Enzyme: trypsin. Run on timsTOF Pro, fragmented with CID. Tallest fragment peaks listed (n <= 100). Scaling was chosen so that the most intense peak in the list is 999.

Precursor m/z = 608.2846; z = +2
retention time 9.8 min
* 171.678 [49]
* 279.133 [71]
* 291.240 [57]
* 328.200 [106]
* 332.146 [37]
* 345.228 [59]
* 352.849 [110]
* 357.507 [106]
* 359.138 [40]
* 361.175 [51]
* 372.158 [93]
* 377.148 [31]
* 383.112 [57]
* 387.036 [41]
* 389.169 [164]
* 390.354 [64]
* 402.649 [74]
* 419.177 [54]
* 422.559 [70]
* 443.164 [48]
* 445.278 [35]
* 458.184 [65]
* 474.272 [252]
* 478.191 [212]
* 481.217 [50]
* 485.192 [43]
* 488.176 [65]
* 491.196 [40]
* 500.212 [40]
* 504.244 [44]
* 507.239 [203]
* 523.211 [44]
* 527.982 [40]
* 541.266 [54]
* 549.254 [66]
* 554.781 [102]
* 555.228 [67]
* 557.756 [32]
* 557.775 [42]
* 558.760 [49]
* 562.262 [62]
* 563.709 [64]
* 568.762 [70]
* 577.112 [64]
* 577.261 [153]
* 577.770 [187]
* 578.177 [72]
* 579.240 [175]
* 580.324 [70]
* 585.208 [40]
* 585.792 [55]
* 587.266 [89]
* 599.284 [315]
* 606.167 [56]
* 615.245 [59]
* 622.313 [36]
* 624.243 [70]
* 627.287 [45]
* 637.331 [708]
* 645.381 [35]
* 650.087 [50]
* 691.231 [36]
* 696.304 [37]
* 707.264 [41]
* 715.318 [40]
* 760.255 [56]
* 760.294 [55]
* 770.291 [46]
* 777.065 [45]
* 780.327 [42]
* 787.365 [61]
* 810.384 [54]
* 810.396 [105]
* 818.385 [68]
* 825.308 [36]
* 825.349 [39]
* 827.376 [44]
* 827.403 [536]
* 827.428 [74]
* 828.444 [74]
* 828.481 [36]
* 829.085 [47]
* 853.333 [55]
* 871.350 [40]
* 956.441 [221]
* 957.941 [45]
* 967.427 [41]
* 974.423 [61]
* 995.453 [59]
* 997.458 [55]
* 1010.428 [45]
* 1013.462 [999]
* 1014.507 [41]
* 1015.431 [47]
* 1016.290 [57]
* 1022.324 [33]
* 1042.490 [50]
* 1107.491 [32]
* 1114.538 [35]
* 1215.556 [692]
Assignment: TTGEW[+3.9949]YEIGR (prob. 0.90)
Chemical formula: C53H78N14O19 | Precursor mass error: -1.7 ppm | Matched intensity: 46% | Bond coverage: 7 of 9 | Precursor neutral mass: 1214.555 Da
Annotated peaks:
ion	m/z
y3-NH3	328.200
y3	345.228
int GEW[+3.9949]-H2O	359.138
a4	361.175
int GEW[+3.9949]	377.148
b4	389.169
y4	474.272
int TGEW[+3.9949]	478.191
y8++	507.239
y9-NH3++	549.254
y9++	557.756
b5	579.240
p-H2O++	599.284
y5	637.331
y6-NH3	810.384
y6	827.403
b7-H2O	853.333
b7	871.350
y7	956.441
y8-H2O	995.453
y8	1013.462
y9	1114.538